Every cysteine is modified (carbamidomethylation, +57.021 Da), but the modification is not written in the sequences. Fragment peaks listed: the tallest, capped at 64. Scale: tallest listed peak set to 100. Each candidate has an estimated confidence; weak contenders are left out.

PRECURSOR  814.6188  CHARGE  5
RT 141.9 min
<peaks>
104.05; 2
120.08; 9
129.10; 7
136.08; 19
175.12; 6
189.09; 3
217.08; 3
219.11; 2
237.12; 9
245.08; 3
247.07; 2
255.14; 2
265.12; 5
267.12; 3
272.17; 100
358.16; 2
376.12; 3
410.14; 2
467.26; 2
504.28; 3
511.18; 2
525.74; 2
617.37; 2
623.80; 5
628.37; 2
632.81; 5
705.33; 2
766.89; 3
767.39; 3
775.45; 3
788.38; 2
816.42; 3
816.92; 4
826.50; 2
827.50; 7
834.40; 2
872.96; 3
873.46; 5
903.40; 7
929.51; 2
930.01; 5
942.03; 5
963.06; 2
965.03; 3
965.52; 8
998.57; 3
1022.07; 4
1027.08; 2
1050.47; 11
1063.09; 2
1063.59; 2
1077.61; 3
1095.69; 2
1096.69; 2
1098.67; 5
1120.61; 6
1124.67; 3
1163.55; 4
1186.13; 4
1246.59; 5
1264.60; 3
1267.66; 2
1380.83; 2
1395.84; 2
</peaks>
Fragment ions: 175.12 is y1 +R, 272.17 is y2 +P, 628.37 is y5 +IKD, 775.45 is y6 +F, 1098.67 is y9 +PLL, 1395.84 is y12 +PSI, 826.50 is y15^2+ +GAK, 963.06 is y17^2+ +CI, 1027.08 is y18^2+ +Q, 1077.61 is y19^2+ +T, 217.08 is b2 +DT, 788.38 is b7, 903.40 is b8 +D, 1050.47 is b9 +F, 525.74 is b9^2+, 1163.55 is b10 +I, 1264.60 is b11 +T, 632.81 is b11^2+, 255.14 is y2-NH3, 1246.59 is b11-H2O, 623.80 is b11-H2O^2+, 705.33 is b12-H2O^2+, 189.09 is a2, 237.12 is int. TY-CO, 245.08 is int. DE, 247.07 is int. MD, 265.12 is int. TY, 358.16 is int. DEL, 376.12 is int. MDE, 410.14 is int. YMD, 504.28 is int. KLDF, 511.18 is int. TYMD, 104.05 is imm. M, 120.08 is imm. F, 136.08 is imm. Y
Best candidate: DTSQDKLDFITYMDELTQCIGAKPSIPLLFIKDPR
Confidence: good
Modified residues: only the fixed ones
Calculated monoisotopic mass: 4068.0588 Da
Precursor error: -0.3 ppm
Share of listed intensity explained: 70%
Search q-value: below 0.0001
From protein: Dimethylaniline monooxygenase [N-oxide-forming] 4 (Fmo4, Q8VHG0)
Protein positions: 421-455
Observed mass: 4068.058 Da
Stretches of unproven order: D1-T2, S3-L7, Y12-L16, C19-I20, G21-K23, P24-I26, P27-L29, I31-D33

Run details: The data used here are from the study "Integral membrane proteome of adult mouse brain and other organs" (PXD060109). The origin of the sample is Mus musculus. Conditions of this sample: genotype: wild type; material: intestine; extract: integral membrane fraction (carbonate-extracted); time: adult. Digestion was done with trypsin.